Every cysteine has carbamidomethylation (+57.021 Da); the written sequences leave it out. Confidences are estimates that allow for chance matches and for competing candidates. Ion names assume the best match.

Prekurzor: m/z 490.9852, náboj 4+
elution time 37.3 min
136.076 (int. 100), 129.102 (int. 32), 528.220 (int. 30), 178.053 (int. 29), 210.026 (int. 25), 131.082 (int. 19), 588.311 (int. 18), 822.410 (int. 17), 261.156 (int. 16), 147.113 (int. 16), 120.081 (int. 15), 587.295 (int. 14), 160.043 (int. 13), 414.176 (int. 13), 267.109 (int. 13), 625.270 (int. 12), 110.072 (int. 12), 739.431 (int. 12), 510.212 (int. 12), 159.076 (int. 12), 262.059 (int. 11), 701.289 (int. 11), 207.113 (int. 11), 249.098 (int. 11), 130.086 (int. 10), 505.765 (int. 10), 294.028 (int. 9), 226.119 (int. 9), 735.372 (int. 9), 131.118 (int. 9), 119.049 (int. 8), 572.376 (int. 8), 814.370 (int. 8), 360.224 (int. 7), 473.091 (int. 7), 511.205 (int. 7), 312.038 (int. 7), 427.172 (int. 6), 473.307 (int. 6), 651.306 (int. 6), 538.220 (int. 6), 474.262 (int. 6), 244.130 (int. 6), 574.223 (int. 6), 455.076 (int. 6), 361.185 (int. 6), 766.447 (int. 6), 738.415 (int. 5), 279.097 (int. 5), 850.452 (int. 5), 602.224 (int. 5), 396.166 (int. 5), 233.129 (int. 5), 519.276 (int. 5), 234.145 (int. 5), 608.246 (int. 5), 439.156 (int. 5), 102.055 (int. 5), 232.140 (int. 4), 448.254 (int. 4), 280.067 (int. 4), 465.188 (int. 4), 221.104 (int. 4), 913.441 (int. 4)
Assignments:
- 147.113: y1
- 261.156: y2
- 131.082: y2++
- 360.224: y3
- 473.307: y4
- 572.376: y5
- 766.447: y7
- 448.254: y8++
- 505.765: y9++
- 587.295: y10++
- 267.109: b2
- 414.176: b3
- 528.220: b4
- 625.270: b5
- 129.102: y1-H2O
- 130.086: y1-NH3
- 244.130: y2-NH3
- 249.098: b2-H2O
- 396.166: b3-H2O
- 510.212: b4-H2O
- 608.246: b5-NH3
- 102.055: a1
- 279.097: internal YD
- 439.156: internal DEGH
- 110.072: immonium H
- 120.081: immonium F
- 136.076: immonium Y
First choice: EHFNPYYDEGHVIVNK
Confidence in the match: 0.99
Alternatives: none
Modified residues: none; Chemical formula: C90H125N23O27; Calculated monoisotopic mass: 1959.9115 Da; Explained intensity: 55%; Precursor neutral mass: 1959.912 Da

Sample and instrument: Digestion was done with trypsin. The peptide ions were fragmented by HCD; the mass spectrometer was Q Exactive.